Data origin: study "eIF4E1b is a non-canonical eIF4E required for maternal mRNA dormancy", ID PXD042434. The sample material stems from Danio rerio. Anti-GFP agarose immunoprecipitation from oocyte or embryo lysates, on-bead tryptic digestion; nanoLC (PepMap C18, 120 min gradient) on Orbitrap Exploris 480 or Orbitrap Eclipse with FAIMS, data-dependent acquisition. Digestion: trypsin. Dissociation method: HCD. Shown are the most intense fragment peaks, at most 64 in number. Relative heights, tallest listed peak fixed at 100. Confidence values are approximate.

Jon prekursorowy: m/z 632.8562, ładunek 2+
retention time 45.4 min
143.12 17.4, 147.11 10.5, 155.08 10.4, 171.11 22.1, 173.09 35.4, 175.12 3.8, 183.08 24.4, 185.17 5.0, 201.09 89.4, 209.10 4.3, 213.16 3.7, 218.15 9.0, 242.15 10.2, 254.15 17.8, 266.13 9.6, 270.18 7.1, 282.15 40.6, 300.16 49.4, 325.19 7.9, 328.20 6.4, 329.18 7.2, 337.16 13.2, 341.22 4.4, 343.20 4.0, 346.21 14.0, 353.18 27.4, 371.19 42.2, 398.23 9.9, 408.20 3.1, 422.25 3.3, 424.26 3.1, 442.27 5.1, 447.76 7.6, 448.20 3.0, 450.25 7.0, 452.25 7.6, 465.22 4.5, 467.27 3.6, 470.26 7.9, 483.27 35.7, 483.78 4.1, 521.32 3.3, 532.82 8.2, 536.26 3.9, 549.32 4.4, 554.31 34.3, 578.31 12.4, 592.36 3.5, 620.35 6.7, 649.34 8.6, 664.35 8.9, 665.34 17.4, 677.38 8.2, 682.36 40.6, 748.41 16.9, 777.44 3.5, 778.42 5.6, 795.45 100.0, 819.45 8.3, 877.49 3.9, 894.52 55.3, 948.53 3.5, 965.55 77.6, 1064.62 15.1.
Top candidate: EAVAVLQAHQAK
Probability correct: 0.99
Modifications: none | Calculated monoisotopic mass: 1263.6935 Da | Termini: one end was not made by the enzyme | Residues whose order the peaks leave open: E1-A2
Marked peaks: 143.12 internal-AV-CO, 147.11 y1+, 171.11 internal-AV, 173.09 a2+, 183.08 b2-H2O+, 185.17 internal-VL-CO, 201.09 b2+, 209.10 internal-AH, 213.16 internal-VL, 218.15 y2+, 242.15 internal-LQ, 266.13 internal-HQ, 270.18 internal-VAV, 282.15 b3-H2O+, 300.16 b3+, 328.20 y3-H2O+, 329.18 y3-NH3+, 337.16 internal-QAH, 341.22 internal-VLQ, 343.20 a4+, 346.21 y3+, 353.18 b4-H2O+, 371.19 b4+, 398.23 y7++, 408.20 internal-AHQA, 442.27 a5+, 447.76 y8++, 450.25 internal-LQAH, 452.25 b5-H2O+, 465.22 internal-QAHQ, 470.26 b5+, 483.27 y4+, 532.82 y10++, 554.31 y5+, 665.34 y6-NH3+, 682.36 y6+, 778.42 y7-NH3+, 795.45 y7+, 877.49 y8-NH3+, 894.52 y8+, 948.53 y9-NH3+, 965.55 y9+, 1064.62 y10+